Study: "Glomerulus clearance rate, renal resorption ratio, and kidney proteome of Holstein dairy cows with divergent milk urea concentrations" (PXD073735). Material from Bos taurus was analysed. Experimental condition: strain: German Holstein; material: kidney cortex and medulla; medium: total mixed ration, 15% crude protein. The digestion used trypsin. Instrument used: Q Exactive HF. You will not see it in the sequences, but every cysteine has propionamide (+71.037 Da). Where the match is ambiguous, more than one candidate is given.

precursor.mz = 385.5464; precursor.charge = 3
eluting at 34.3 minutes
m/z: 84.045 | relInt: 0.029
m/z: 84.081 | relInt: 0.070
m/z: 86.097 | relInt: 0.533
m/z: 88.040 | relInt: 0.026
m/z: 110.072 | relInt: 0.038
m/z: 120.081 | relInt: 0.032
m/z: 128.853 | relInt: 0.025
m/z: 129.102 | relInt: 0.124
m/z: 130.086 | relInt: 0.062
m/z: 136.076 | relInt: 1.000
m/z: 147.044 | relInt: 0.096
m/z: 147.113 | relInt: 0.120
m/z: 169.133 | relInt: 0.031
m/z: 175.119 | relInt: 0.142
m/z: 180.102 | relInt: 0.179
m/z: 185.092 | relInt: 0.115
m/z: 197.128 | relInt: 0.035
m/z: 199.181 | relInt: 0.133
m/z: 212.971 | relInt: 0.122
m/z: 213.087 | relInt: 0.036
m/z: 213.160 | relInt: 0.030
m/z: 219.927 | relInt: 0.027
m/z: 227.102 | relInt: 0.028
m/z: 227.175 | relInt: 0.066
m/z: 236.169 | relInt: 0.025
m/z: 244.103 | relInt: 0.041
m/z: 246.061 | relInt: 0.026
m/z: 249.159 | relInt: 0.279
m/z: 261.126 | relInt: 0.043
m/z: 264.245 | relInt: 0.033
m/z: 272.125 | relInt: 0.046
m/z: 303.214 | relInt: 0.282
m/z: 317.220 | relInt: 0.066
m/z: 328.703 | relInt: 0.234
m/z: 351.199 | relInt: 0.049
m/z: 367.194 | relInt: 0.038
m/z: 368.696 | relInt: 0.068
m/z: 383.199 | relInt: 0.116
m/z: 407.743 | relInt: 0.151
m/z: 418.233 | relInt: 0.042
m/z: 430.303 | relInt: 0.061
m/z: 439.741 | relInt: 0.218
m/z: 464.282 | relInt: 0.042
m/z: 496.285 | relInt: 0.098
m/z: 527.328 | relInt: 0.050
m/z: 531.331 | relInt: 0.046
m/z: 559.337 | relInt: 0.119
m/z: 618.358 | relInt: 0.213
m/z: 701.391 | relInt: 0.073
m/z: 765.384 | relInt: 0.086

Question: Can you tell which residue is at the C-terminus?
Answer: Arginine, written R.

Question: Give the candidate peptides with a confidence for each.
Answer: YLLM[+15.9949]SIDKR
Probability: 0.99
Could also be: nothing close

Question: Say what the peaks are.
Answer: 136.076 is imm(Y) | 86.097 is imm(L/I) | 303.214 is y2 | 249.159 is a2 | 439.741 is y7++ | 618.358 is y5 | 407.743 is y7-CH4SO++ | 175.119 is y1 | 199.181 is internal LL-CO | 383.199 is y6++ | 496.285 is y8++ | 765.384 is y6 | 701.391 is y6-CH4SO | 84.081 is imm(K-NH3) | 227.175 is internal LL | 351.199 is y6-CH4SO++ | 531.331 is y4 | 261.126 is internal LM[+15.9949] | 464.282 is y8-CH4SO++ | 88.040 is imm(D)

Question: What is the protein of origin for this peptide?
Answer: Small ribosomal subunit protein uS15m (MRPS15, P82913), residues 154 to 162.

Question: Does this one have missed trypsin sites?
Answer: It contains 1, located after K8.

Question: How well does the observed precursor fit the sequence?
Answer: m/z (calc) = 385.5461; error = +0.7 ppm.

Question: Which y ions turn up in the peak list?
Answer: y1, y2, y4, y5, y6, y7 and y8.